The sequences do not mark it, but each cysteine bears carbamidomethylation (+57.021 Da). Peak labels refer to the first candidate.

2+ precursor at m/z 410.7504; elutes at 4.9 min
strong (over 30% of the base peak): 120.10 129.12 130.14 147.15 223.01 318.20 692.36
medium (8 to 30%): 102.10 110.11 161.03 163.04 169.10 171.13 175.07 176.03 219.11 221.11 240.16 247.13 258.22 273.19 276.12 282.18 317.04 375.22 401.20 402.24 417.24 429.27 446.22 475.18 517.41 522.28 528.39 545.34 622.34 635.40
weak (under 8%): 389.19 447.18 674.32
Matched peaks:
Imm-F: 120.10
y1-H2O: 129.12
y1: 147.15
b2-NH3: 169.10
y2: 276.12
b3-NH3: 282.18
y5++: 318.20
y3: 375.22
b4-NH3: 429.27
b4: 446.22
y4: 522.28
b5-NH3: 528.39
b5: 545.34
y5: 635.40
y6: 692.36
First choice: KGLFVEK
Estimated confidence: high
Other candidates: nothing close
PTMs: none
Explained intensity: 55%
Neutral mass: 819.486 Da
Order not fixed by the main ion series: none

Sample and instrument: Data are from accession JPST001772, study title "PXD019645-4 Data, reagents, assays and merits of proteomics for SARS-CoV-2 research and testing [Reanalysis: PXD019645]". Digestion was done with trypsin. MS instrument: Orbitrap Fusion Lumos. Fragment tolerance: 0.5 m/z.